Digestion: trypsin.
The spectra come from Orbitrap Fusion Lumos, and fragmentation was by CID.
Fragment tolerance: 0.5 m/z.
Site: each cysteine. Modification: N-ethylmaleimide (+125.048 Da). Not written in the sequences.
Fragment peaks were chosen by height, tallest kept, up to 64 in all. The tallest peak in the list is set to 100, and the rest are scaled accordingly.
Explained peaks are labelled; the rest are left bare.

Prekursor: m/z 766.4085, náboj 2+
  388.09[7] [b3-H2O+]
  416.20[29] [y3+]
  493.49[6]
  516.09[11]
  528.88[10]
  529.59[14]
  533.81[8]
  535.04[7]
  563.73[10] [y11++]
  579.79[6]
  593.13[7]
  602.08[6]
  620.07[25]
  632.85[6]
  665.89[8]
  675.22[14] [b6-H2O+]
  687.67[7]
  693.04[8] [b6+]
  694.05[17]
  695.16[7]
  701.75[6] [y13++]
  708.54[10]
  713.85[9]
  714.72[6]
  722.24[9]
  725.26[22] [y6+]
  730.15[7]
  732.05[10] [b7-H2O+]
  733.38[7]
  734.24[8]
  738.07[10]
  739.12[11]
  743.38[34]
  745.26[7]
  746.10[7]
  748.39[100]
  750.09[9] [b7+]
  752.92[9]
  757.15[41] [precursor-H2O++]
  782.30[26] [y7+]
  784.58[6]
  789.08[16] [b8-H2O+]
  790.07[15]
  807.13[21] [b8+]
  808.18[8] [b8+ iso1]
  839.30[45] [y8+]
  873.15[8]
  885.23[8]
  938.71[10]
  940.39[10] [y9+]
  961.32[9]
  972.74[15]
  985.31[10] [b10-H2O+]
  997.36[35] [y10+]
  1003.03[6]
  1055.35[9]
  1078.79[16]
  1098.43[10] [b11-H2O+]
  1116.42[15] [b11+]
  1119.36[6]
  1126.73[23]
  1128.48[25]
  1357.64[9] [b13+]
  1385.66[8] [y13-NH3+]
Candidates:
  EYIEGTGGPVIQLR (0.99)
Elemental formula: C68H110N18O22 | Monoisotopic mass: 1530.8042 Da | Matched intensity: 41% | Bond coverage: 9 of 13 | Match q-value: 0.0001 | Measured neutral mass: 1530.802 Da